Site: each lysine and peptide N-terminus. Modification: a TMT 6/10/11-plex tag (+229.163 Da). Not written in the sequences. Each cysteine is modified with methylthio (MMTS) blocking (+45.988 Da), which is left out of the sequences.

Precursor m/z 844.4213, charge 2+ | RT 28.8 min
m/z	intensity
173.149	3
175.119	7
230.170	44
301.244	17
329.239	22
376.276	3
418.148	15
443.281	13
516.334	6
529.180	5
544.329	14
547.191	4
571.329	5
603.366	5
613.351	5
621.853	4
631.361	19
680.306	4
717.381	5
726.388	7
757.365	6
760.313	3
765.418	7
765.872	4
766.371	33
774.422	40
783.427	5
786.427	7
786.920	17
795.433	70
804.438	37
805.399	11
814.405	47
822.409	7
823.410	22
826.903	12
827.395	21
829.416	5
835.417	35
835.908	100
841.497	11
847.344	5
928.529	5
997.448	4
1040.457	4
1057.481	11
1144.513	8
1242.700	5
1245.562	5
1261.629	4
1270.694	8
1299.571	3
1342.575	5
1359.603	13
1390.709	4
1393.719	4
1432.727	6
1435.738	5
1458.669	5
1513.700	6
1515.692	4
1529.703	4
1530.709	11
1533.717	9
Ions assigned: 175.119 y1 | 230.170 tag ion | 301.244 a1 | 329.239 b1 | 418.148 y2 | 443.281 b2 | 516.334 a3 | 529.180 y3-H2O | 544.329 b3 | 547.191 y3 | 571.329 b9^2 | 603.366 a4 | 613.351 b4-H2O | 631.361 b4 | 680.306 y11^2 | 757.365 b11^2 | 760.313 y5 | 795.433 precursor-H3PO4^2 | 835.417 precursor-H2O^2 | 835.908 precursor-NH3^2 | 841.497 b6 | 847.344 y6 | 928.529 b7 | 1040.457 y8-NH3 | 1057.481 y8 | 1144.513 y9 | 1242.700 a10 | 1245.562 y10 | 1270.694 b10 | 1342.575 y11-NH3 | 1359.603 y11
Call: VNTSPISGREY(ph)R
Assignment confidence: 0.99
Close rivals: n/a
Mods: phosphorylation on Y11
Molecular formula: C66[13C]4H116N20[15N]O25P
Monoisotopic mass: 1686.8293 Da
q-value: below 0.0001
Protein match: Titin (Ttn, A2ASS6)
Residues: 29595-29606
Organism: Mus musculus
Precursor neutral mass: 1686.828 Da
Order taken from the database: P5-I6, G8-R9

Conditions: The analysed material came from Mus musculus. Experimental condition: strain: C57BL/6J; material: quadriceps muscle; extract: TiO2 phosphopeptide enrichment (acetyl-lysine flow-through); sex: female; mixed groups: young, aged, aged + Corylin, pooled reference. The digest was prepared with trypsin. These spectra were measured on Orbitrap Fusion Lumos.